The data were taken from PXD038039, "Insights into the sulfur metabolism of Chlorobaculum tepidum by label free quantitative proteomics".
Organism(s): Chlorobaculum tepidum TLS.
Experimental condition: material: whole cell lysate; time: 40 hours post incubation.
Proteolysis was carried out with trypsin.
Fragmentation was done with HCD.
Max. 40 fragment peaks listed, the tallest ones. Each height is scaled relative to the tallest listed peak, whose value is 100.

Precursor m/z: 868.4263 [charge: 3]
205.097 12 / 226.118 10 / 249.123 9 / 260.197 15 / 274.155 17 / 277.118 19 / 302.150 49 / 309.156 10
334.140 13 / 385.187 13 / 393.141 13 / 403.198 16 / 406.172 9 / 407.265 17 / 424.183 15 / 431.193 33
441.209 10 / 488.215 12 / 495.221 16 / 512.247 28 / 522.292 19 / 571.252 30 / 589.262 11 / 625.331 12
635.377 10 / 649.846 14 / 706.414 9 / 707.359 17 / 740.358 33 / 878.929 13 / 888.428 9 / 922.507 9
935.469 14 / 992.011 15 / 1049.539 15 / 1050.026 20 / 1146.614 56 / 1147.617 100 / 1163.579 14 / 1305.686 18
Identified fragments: y10++ at 649.846 | y11++ at 707.359 | y14++ at 878.929 | y15++ at 935.469 | y16++ at 992.011 | y19++ at 1163.579 | b3 at 393.141 | b4-H2O at 488.215
Leading candidate: YNDLDLLEVDDRYQSFLELSR
Probability: 90%
Modifications: none
Precursor mass error: +0.8 ppm
Explained intensity: 14%
Backbone bonds with an ion: 7 of 20
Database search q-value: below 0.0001
Organism: Chlorobaculum tepidum
Measured neutral mass: 2602.257 Da
Order not fixed by the main ion series: Y1-N2, L4-D5, E8-D10, R12-R21